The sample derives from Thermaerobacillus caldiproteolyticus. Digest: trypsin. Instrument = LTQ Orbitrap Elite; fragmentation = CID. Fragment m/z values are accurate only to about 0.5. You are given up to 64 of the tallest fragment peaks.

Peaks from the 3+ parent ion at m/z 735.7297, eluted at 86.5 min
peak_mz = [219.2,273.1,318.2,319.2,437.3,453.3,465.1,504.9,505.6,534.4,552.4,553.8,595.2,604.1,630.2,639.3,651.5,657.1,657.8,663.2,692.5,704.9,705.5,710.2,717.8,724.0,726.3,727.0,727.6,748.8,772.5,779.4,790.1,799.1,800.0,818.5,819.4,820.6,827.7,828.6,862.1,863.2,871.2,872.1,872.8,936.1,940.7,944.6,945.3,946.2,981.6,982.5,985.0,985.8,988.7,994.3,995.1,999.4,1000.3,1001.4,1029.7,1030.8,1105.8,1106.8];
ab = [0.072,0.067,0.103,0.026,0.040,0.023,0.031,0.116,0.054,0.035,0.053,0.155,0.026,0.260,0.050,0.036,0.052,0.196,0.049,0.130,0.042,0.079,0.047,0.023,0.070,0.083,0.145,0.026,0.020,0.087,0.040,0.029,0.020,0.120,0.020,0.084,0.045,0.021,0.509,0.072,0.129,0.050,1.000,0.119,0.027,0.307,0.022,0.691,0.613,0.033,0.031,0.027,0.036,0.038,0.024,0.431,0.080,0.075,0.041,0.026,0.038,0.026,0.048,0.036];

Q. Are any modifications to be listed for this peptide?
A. No, nothing to report.

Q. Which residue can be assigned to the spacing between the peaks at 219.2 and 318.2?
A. The separation is 99.0, consistent with valine (V) at residue mass 99.1.

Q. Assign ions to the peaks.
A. b2 at 219.2, b3 at 318.2, b4 at 465.1, y10++ at 504.9, y11++ at 553.8, y12++ at 604.1, y20+++ at 663.2, y14++ at 704.9, b7 at 710.2, y15++ at 748.8, y8 at 772.5, b8-H2O at 779.4, y16++ at 799.1, y17-H2O++ at 818.5, y17++ at 827.7, y18-H2O++ at 862.1, y18++ at 871.2, y19++ at 944.6, y20++ at 994.3, b10 at 999.4, b10 M+1 at 1000.3, y21++ at 1029.7, y11 at 1105.8, y11 M+1 at 1106.8

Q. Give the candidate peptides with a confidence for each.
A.
  FAVFSGTSMATPHVSGALALIK: near certain, 99%

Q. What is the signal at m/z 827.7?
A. m/z 827.7 is y17++: the last 17 residues (GTSMATPHVSGALALIK), charge 2+.

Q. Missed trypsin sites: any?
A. None.

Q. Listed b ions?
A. b2, b3, b4, b7 and b10.

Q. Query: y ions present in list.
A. y8, y10, y11, y12, y14, y15, y16, y17, y18, y19, y20 and y21.